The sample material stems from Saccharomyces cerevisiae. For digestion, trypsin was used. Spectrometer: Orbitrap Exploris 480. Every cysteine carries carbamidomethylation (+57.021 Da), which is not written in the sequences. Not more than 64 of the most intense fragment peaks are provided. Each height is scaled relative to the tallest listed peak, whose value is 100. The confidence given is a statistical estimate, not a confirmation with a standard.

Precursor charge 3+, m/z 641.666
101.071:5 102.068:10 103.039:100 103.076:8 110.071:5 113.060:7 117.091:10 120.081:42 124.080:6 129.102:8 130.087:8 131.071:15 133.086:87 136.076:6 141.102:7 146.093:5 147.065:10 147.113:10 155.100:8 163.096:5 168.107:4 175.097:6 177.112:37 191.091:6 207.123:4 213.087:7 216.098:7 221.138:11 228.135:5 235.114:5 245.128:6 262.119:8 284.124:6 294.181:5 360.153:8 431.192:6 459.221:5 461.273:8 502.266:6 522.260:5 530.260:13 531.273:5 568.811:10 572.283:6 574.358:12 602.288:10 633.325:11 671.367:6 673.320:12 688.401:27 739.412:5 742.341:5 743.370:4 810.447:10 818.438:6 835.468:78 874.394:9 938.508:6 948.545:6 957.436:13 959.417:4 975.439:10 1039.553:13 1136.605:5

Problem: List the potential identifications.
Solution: APDFVE[Methyl]SNTIFNLNTVK
Match probability: 0.90

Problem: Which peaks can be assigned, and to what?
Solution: y1 +K 147.11 | y4 +NTV 461.27 | y5 +L 574.36 | y6 +N 688.40 | y7 +F 835.47 | y8 +I 948.55 | b3 +APD 284.12 | b4 +F 431.19 | b5 +V 530.26 | b6 +E[Methyl] 673.32 | b8 +SN 874.39 | b9 +T 975.44 | y1-H2O 129.10 | y1-NH3 130.09 | y6-NH3 671.37 | y7-NH3 818.44 | b7-H2O 742.34 | b9-H2O 957.44 | a2 141.10 | a5 502.27 | internal-PDF 360.15 | internal-PDFV 459.22 | imm. F 120.08

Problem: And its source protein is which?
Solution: Cytochrome c oxidase subunit 1 (COX1, P00401), residues 494 to 510.

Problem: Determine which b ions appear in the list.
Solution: b3, b4, b5, b6, b8 and b9.

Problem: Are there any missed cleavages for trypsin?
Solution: Missed cleavages: none.

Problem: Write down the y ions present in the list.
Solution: y1, y4, y5, y6, y7 and y8.